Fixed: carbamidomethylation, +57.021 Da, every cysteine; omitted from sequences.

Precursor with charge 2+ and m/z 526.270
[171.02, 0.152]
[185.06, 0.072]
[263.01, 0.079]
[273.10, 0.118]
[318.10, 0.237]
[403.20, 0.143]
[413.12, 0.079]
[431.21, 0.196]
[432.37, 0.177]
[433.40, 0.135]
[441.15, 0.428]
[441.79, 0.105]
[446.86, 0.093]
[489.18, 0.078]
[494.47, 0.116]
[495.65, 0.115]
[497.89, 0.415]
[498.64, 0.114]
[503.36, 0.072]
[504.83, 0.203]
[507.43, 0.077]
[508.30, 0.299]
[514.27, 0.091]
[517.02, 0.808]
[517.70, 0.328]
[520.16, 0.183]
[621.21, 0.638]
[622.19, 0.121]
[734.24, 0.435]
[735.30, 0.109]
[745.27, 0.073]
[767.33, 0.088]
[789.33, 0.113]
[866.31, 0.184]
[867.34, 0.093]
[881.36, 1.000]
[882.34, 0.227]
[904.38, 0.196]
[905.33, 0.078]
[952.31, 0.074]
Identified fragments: 171.02 b2 | 263.01 y2 | 318.10 b3 | 403.20 a4 | 413.12 b4-H2O | 431.21 b4 | 441.15 y7 2+ | 514.27 b5-H2O | 517.02 precursor-H2O 2+ | 520.16 y4 | 621.21 y5 | 622.19 y5 13C | 734.24 y6 | 735.30 y6 13C | 789.33 b7 | 881.36 y7 | 882.34 y7 13C | 904.38 b8 | 905.33 b8 13C | 952.31 y8
Rank 1: VAFLTKEDE (99%)
Formula: C47H74N10O17; Bond coverage: 7 of 8; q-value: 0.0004; Observed mass: 1050.525 Da; Termini: one end was not made by the enzyme; Order not shown by the fragments: K6-E7

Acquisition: Recorded for this sample: run type: standard; material: synthetic tryptic peptide pool. MS/MS on Orbitrap Fusion ETD, fragmentation by CID. Fragment tolerance: 0.5 m/z. Source: synthetic peptides.